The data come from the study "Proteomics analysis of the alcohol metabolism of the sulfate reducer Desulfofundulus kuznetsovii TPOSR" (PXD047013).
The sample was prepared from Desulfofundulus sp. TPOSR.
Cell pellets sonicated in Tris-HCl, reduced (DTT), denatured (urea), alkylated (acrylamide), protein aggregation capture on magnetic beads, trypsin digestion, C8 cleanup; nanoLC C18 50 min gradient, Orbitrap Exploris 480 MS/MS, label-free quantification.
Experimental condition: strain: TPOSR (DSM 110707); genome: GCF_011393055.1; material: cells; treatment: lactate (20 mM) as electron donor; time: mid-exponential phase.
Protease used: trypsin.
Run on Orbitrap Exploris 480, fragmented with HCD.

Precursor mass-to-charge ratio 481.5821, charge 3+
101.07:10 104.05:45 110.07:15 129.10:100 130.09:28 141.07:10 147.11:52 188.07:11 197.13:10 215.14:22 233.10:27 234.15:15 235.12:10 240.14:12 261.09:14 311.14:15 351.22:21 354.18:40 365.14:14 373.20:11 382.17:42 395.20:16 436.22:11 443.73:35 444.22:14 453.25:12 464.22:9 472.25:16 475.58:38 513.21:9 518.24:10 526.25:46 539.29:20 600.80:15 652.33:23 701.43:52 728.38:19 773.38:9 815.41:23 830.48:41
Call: ELKGEPHYDVQK [strong, 90%]
Precursor mass error: +3.0 ppm | Matched intensity: 45% | Bonds covered: 5 of 11 | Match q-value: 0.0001 | Precursor neutral mass: 1441.724 Da
Assigned peaks:
  147.11 y1
  652.33 y5
  395.20 y6^2
  443.73 y7^2
  600.80 y10^2
  129.10 y1-H2O
  130.09 y1-NH3
  539.29 b5-H2O
  526.25 b9-H2O^2
  215.14 a2
  475.58 parent-H2O^3
  513.21 int. PHYD
  101.07 imm(Q)
  110.07 imm(H)